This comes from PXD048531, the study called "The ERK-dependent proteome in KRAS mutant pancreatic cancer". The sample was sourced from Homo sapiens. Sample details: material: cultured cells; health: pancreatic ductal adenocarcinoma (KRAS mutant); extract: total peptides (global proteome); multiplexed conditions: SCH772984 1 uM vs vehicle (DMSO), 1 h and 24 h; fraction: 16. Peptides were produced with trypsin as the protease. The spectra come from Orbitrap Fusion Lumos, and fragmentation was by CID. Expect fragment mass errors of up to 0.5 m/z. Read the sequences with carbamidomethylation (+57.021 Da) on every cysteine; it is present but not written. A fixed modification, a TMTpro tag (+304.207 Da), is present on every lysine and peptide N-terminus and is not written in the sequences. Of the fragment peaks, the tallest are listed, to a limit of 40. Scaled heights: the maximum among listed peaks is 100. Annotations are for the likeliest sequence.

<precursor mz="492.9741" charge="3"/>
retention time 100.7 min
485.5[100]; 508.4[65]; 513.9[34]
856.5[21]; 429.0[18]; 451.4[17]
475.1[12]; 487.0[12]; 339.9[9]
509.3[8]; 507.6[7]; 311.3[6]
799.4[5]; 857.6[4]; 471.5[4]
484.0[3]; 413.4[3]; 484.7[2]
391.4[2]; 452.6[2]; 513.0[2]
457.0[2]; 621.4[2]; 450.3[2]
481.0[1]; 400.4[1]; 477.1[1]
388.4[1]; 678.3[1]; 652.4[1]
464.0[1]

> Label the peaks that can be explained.
- 485.5: b6^2
- 508.4: y2
- 513.9: b7^2
- 856.5: b5
- 429.0: b5^2
- 451.4: y1
- 487.0: p-18^3
- 339.9: y4^2
- 509.3: y2 13C
- 311.3: y3^2
- 799.4: b4
- 857.6: b5 13C
- 413.4: y5^2
- 391.4: b4-18^2
- 452.6: y1 13C

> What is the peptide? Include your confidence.
VFTFGLGK (confidence 99%)

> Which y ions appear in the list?
y1, y2, y3, y4 and y5.

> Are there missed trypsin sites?
It has none.

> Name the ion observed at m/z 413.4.
mz=413.4; ion=y5^2; description=the last 5 residues (FGLGK), charge 2+

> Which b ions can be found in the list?
b4, b5, b6 and b7.